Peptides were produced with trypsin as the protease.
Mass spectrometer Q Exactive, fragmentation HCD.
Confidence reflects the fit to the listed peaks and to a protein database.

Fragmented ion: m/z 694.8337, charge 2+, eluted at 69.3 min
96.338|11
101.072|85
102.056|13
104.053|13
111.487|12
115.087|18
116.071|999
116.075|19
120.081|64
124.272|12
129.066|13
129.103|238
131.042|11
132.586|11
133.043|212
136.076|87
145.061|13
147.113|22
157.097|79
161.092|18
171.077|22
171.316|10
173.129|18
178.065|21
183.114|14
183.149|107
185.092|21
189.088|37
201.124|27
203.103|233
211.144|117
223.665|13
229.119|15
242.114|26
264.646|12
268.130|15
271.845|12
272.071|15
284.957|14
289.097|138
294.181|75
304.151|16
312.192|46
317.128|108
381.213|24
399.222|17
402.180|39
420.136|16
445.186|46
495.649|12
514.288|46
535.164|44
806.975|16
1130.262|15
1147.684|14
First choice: (+43.01)-IC(+57.02)QMDAIPITSP [90%]
Elemental formula: C58H97N15O20S2
Calculated monoisotopic mass: 1387.6476 Da
Share of listed intensity explained: 81%
Precursor neutral mass: 1387.653 Da
Explained peaks:
m/z 116.071: y1 +P
m/z 203.103: y2 +S
m/z 304.151: y3 +T
m/z 514.288: y5 +PI
m/z 157.097: b1 +(+43.01)-I
m/z 317.128: b2 +C(+57.02)
m/z 445.186: b3 +Q
m/z 185.092: y2-H2O
m/z 399.222: y4-H2O
m/z 129.103: a1
m/z 161.092: internal-TS-CO
m/z 171.077: internal-TS-H2O
m/z 183.149: internal-IP-CO
m/z 189.088: internal-TS
m/z 211.144: internal-IP
m/z 289.097: internal-C(+57.02)Q
m/z 294.181: internal-PIT-H2O
m/z 312.192: internal-PIT
m/z 420.136: internal-C(+57.02)QM
m/z 535.164: internal-C(+57.02)QMD
m/z 101.072: Imm-Q
m/z 104.053: Imm-M
m/z 133.043: Imm-C(cam)